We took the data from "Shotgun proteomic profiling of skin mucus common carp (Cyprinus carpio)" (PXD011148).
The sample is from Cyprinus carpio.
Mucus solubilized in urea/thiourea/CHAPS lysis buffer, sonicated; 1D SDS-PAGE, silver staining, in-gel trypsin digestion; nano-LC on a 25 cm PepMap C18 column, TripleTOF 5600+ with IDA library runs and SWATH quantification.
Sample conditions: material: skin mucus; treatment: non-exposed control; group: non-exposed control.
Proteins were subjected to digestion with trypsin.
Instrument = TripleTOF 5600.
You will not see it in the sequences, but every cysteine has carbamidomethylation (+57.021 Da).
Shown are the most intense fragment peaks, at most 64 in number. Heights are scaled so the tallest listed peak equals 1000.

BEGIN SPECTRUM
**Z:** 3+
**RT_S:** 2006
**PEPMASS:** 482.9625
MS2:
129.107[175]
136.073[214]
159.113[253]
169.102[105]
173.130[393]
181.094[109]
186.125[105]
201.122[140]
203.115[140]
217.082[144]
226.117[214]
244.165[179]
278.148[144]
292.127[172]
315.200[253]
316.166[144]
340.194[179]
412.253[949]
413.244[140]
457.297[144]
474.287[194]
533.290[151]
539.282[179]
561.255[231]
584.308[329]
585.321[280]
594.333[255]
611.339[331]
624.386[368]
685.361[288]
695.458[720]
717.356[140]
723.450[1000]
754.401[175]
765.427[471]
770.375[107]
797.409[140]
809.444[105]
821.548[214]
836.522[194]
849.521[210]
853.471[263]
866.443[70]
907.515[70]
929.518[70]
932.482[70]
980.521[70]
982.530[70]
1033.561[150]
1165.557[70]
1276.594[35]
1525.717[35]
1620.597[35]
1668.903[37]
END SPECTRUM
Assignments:
- 315.200: y3
- 412.253: y4
- 624.386: b6
- 723.450: b7
- 836.522: b8
- 201.122: y2-NH3
- 594.333: y6-NH3
- 474.287: b9-NH3 2+
- 159.113: a2
- 695.458: a7
Ranking:
- SVLRPAVLQAPPAK (0.90)
Theoretical neutral mass: 1445.8718 Da
Precursor error: -4.3 ppm
Share of listed intensity explained: 38%
Cleavages seen: 5 of 13